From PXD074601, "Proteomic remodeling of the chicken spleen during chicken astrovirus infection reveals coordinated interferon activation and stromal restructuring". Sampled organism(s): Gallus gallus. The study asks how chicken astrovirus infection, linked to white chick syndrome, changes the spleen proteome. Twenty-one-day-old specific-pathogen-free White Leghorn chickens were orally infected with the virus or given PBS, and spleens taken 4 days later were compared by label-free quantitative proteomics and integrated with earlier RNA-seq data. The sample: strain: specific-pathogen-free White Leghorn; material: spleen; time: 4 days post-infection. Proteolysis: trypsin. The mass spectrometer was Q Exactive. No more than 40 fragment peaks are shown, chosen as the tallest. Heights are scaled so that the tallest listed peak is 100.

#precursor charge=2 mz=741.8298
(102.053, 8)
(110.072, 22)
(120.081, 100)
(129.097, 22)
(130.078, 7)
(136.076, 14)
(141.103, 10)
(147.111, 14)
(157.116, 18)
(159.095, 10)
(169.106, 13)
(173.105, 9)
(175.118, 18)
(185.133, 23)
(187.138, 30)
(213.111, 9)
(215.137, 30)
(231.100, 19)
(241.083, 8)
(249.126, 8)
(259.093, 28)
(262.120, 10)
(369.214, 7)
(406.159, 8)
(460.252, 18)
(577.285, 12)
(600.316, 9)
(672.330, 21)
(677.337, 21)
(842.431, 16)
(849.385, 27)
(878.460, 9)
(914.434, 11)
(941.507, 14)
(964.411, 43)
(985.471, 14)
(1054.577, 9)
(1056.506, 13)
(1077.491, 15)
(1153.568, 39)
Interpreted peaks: 175.12 is y1; 677.34 is y5; 849.39 is y7; 964.41 is y8; 1077.49 is y9; 259.09 is b2; 406.16 is b3; 241.08 is b2-H2O; 102.05 is a1; 231.10 is a2; 120.08 is immonium F; 159.10 is immonium W
Peptide matches: {"EEFLDGDSWTQR": "99%"}
Mods: none | Calculated monoisotopic mass: 1481.6423 Da | Precursor error: +1.9 ppm | Share of listed intensity explained: 42% | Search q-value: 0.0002 | Protein: Calreticulin (Q6EE32) | Residues: 27-38 | Order not fixed by the main ion series: G6-D7, S8-Q11
Another precursor seems to contribute: TILPAAAQDVYYR, charge 2, m/z 740.89; its peaks: 215.14 is b2; 600.32 is y4; 914.43 is y7; 985.47 is y8; 1056.51 is y9; 1153.57 is y10